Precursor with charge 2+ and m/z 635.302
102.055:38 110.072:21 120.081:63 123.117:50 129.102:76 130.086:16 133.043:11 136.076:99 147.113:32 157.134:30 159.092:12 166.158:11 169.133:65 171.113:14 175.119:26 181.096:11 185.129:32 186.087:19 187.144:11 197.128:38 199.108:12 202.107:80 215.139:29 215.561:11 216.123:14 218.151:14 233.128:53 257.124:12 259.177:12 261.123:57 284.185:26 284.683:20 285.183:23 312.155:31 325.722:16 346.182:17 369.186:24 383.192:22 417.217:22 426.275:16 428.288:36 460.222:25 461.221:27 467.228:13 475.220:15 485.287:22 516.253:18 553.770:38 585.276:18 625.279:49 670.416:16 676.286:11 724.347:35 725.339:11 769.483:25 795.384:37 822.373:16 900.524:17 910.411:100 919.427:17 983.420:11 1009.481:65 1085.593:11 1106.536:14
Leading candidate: YPVDAVTMMSR
Match probability: 99%
Formula: C54H88N14O17S2 | Monoisotopic mass: 1268.5893 Da | Protein's organism: Ectocarpus siliculosus | Precursor neutral mass: 1268.589 Da | Cleavage: one end was not made by the enzyme | Order taken from the database: T7-S10
Assignments: 136.076 [immonium Y]; 175.119 [y1]; 233.128 [a2]; 261.123 [b2]; 312.155 [int(PVD)]; 383.192 [int(PVDA)]; 475.220 [b4]; 553.770 [y10++]; 625.279 [y5]; 724.347 [y6]; 795.384 [y7]; 910.411 [y8]; 1009.481 [y9]; 1106.536 [y10]

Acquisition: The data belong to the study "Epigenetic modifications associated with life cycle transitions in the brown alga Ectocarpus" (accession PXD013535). The specimen is from Ectocarpus siliculosus. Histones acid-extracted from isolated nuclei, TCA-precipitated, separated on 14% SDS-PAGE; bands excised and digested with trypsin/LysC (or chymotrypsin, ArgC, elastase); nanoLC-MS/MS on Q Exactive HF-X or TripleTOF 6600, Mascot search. The sample: strain: Ec32; material: histones from isolated nuclei; extract: acid-extracted histones, SDS-PAGE gel band, protease digest. The proteins were cleaved with trypsin. Instrument: Q Exactive HF-X, HCD.